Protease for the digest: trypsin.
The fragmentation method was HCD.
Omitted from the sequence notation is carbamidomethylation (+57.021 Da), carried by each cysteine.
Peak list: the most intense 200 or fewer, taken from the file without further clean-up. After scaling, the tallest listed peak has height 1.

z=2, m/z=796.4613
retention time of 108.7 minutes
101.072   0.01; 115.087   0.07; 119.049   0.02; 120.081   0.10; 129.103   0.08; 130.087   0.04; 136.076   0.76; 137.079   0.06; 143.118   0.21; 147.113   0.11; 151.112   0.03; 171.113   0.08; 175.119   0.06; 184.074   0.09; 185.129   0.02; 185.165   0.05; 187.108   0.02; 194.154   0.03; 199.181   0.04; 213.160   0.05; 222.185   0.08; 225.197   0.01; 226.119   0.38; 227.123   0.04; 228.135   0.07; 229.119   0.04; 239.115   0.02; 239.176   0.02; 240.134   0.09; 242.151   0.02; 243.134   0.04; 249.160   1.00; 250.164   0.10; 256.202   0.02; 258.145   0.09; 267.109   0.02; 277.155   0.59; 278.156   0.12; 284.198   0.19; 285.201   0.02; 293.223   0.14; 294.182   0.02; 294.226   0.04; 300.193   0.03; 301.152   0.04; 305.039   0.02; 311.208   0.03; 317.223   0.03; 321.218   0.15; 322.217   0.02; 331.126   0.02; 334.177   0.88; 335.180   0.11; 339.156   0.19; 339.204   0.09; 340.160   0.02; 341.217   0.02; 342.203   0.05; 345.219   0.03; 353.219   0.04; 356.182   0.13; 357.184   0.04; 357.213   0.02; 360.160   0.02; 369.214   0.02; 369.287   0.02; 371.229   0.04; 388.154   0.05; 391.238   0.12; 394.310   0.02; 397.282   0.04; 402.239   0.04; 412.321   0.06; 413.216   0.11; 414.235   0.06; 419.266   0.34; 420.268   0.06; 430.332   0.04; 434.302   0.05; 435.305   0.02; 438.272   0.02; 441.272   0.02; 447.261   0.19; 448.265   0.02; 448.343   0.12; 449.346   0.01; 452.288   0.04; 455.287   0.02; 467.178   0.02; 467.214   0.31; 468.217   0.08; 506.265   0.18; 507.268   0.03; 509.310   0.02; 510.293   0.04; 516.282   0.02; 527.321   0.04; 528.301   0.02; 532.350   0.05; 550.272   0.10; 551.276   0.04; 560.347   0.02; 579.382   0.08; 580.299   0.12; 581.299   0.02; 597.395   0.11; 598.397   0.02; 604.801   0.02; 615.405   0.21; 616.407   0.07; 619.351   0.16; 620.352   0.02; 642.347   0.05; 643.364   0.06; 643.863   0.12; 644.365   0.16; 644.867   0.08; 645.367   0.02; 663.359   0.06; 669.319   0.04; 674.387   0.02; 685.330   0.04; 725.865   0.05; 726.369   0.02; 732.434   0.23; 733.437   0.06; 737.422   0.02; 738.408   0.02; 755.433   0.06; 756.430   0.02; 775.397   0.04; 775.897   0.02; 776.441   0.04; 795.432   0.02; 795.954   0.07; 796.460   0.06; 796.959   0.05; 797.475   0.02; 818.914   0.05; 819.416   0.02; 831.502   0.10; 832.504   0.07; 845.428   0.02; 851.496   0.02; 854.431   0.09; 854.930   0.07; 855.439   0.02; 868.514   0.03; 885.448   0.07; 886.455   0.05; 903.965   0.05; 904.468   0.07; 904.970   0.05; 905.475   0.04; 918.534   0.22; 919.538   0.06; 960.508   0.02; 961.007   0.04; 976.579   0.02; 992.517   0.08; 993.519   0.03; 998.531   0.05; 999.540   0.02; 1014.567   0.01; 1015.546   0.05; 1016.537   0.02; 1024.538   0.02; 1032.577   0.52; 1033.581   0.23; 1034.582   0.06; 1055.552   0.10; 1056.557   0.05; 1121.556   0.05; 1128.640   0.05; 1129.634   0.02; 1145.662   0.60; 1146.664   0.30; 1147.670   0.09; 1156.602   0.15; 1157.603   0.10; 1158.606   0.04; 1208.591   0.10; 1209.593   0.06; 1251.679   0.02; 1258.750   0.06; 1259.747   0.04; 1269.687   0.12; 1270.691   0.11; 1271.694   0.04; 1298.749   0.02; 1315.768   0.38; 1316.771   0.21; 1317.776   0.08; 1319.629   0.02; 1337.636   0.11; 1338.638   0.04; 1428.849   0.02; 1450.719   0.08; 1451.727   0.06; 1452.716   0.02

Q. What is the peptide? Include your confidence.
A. YLGILNSVLLDLMK
How sure: confident

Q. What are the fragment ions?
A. 129.10 y1-H2O | 130.09 y1-NH3 | 136.08 imm Y | 137.08 imm Y 13C | 143.12 int LG-CO | 147.11 y1 | 171.11 int LG | 185.17 int VL-CO | 187.11 int SV | 213.16 int VL | 228.14 int LN | 229.12 int LD | 249.16 a2 | 250.16 a2 13C | 277.16 b2 | 278.16 b2 13C | 284.20 int LGI | 285.20 int LGI 13C | 300.19 int SVL | 301.15 int NSV | 334.18 b3 | 335.18 b3 13C | 341.22 int ILN | 342.20 int LLD | 360.16 int DLM | 391.24 y3 | 397.28 int LGIL | 414.24 int LNSV | 419.27 a4 | 420.27 a4 13C | 441.27 int VLLD | 447.26 b4 | 448.27 b4 13C | 455.29 int LLDL | 506.27 y4 | 507.27 y4 13C | 532.35 a5 | 560.35 b5 | 619.35 y5 | 620.35 y5 13C | 674.39 b6 | 732.43 y6 | 733.44 y6 13C | 796.46 p++ | 796.96 p++ 13C | 831.50 y7 | 832.50 y7 13C | 918.53 y8 | 919.54 y8 13C | 1014.57 y9-H2O | 1015.55 y9-NH3 | 1032.58 y9 | 1033.58 y9 13C | 1034.58 y9 13C2 | 1128.64 y10-NH3 | 1129.63 y10-NH3 13C | 1145.66 y10 | 1146.66 y10 13C | 1147.67 y10 13C2 | 1258.75 y11 | 1259.75 y11 13C | 1298.75 y12-NH3 | 1315.77 y12 | 1316.77 y12 13C | 1317.78 y12 13C2 | 1428.85 y13

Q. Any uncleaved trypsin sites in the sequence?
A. The peptide contains none.

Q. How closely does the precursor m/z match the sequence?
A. Calculation gives m/z 796.4600, hence an error of +1.6 ppm.